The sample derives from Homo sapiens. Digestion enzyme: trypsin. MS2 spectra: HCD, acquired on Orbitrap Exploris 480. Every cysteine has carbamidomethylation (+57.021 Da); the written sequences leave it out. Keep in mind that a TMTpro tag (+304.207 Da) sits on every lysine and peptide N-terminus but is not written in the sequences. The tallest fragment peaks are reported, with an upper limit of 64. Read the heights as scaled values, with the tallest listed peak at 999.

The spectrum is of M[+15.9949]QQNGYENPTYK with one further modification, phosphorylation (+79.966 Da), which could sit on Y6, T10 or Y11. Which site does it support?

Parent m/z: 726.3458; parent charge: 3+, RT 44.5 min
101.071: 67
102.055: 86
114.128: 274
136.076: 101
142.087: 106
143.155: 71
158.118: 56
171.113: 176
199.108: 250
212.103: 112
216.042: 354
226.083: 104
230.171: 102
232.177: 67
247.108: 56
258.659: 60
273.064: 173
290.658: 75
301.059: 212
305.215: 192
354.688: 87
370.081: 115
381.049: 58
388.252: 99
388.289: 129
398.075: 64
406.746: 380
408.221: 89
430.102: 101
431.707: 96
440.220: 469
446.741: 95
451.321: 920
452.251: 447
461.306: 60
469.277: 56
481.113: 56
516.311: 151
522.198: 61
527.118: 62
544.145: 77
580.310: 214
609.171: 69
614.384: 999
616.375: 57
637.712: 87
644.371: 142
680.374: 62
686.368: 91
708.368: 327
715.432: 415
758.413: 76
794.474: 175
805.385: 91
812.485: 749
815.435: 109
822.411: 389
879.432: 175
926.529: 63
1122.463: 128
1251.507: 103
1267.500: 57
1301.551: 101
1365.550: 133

With the modification on Y6 there is a fit to y4^2 at 406.746, y3 at 715.432 and y4 at 812.485; with it on T10 there is not. Take y2 at 614.384, y3 at 715.432 and y4 at 812.485: this evidence fits Y6 and not Y11. Site = Y6; peptide = M[+15.9949]QQNGY[+79.9663]ENPTYK.

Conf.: firm, 99%
Fragment matches: 101.071 -> immonium Q, 102.055 -> immonium E, 136.076 -> immonium Y, 171.113 -> internal PT-CO, 199.108 -> internal PT, 212.103 -> internal NP, 216.042 -> immonium Y(ph), 273.064 -> internal GY[+79.9663]-CO, 301.059 -> internal GY[+79.9663], 305.215 -> whole tag, 406.746 -> y4^2, 430.102 -> internal GY[+79.9663]E, 451.321 -> y1, 452.251 -> b1, 516.311 -> b2-CH4SO, 544.145 -> internal NGY[+79.9663]E, 580.310 -> b2, 614.384 -> y2, 644.371 -> b3-CH4SO, 680.374 -> a3, 708.368 -> b3, 715.432 -> y3, 758.413 -> b4-CH4SO, 794.474 -> y4-H2O, 805.385 -> b4-NH3, 812.485 -> y4, 815.435 -> b5-CH4SO, 822.411 -> b4, 879.432 -> b5, 926.529 -> y5, 1122.463 -> b6, 1251.507 -> b7, 1301.551 -> b8-CH4SO, 1365.550 -> b8